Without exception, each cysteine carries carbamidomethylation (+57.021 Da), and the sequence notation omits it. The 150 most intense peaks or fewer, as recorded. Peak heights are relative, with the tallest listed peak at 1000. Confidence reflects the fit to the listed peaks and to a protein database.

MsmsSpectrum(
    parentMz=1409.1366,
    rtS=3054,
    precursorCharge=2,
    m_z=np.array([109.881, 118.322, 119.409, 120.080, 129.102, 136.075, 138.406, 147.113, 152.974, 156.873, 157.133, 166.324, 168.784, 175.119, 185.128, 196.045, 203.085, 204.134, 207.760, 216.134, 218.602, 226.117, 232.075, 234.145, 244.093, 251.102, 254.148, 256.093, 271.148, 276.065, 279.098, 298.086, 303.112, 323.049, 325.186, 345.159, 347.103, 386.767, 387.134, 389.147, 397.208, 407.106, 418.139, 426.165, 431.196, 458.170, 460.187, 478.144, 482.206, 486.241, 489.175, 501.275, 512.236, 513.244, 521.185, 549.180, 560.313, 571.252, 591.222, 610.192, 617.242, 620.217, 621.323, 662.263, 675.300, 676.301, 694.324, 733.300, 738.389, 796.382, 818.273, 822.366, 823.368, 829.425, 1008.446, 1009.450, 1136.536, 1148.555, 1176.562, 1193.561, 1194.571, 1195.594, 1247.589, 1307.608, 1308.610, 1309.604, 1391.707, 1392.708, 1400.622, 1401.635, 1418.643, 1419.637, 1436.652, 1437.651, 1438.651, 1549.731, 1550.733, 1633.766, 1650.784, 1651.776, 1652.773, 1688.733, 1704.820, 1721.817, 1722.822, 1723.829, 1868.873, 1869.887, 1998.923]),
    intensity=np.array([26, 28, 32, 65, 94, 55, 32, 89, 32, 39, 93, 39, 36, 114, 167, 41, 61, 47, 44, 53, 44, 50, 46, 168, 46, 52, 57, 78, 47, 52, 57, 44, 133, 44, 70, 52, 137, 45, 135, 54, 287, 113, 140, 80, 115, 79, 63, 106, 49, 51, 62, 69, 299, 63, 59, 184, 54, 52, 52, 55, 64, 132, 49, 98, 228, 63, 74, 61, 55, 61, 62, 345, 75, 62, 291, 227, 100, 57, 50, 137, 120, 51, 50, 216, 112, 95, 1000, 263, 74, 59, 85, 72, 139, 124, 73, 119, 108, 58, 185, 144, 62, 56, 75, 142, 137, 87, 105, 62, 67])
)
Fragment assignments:
147.113  y1
234.145  y2
397.208  y3
512.236  y4
675.300  y5
822.366  y6
1008.446  y7
1136.536  y8
1193.561  y9
1307.608  y10
1436.652  y11
1549.731  y12
1650.784  y13
1721.817  y14
1868.873  y15
185.128  b2
431.196  b4
591.222  b5
662.263  b6
733.300  b7
129.102  y1-H2O
216.134  y2-H2O
1418.643  y11-H2O
1633.766  y13-NH3
157.133  a2
1400.622  p-NH3 2+
203.085  internal AM
232.075  internal CA
244.093  internal EN
251.102  internal YS
276.065  internal DC
279.098  internal YD
303.112  internal CAA
347.103  internal DCA
407.106  internal MDC
418.139  internal DCAA
426.165  internal FYD
478.144  internal AMDC
120.080  Imm-F
136.075  Imm-Y
513.244  y4 13C
676.301  y5 13C
823.368  y6 13C
1009.450  y7 13C
1194.571  y9 13C
1308.610  y10 13C
1309.604  y10 13C2
1419.637  y11-H2O 13C
1437.651  y11 13C
1438.651  y11 13C2
1550.733  y12 13C
1651.776  y13 13C
1652.773  y13 13C2
1722.822  y14 13C
1723.829  y14 13C2
1869.887  y15 13C
Top hit: IAMDCAASEFATLENGKWFYDYSK
Confidence: 99%
PTMs: only the fixed ones | Cleavages seen: 20 of 23 | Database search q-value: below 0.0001 | Protein's organism: Prevotella intermedia | Residues the ladder does not order: I1-A2, M3-D4, S8-E9

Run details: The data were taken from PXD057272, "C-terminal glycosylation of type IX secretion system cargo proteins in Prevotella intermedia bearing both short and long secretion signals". The sample analysed here came from Prevotella intermedia ATCC 25611 = DSM 20706. Experimental condition: strain: ATCC 25611; medium: brain-heart infusion and tryptic soy broth with hemin, vitamin K and cysteine; time: 24 h growth. Proteins were proteolysed with trypsin. The mass spectrometer was Orbitrap Fusion Lumos.